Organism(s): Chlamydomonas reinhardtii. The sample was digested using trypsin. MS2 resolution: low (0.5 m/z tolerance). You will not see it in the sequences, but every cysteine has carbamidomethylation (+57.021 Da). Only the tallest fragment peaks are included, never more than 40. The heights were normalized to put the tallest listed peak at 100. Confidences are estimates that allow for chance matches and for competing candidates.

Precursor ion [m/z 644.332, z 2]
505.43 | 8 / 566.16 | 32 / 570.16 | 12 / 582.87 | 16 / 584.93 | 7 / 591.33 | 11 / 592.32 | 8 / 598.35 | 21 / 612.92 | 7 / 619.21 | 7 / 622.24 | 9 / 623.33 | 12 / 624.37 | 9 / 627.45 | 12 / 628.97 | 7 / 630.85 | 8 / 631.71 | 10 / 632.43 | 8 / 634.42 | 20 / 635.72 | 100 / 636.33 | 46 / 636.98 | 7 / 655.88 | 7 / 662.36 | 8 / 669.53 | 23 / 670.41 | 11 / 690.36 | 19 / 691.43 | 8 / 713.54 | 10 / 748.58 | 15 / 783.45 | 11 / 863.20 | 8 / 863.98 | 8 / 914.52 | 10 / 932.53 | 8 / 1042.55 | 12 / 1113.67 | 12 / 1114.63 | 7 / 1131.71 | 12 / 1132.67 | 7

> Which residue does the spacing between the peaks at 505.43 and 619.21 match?
Delta = 113.78; match: asparagine (N) (residue mass 114.04).

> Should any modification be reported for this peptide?
No, nothing to report.

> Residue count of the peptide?
A total of 11 residues.

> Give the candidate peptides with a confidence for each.
RAQLEANMQAR, near certain, 99%

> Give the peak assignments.
635.72 prec-H2O++; 566.16 y10++; 669.53 b6; 598.35 b5; 690.36 y6; 1131.71 y10; 1042.55 b9; 1113.67 b10; 783.45 b7; 670.41 b6 M+1; 914.52 b8; 691.43 y6 M+1; 505.43 y4; 932.53 y8; 1132.67 y10 M+1; 619.21 y5

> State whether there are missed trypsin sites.
No cut occurred after R1, so the count is 1.

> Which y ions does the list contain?
y4, y5, y6, y8 and y10.

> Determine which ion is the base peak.
m/z 635.72 is identified as prec-H2O++, representing the whole peptide after loss of water.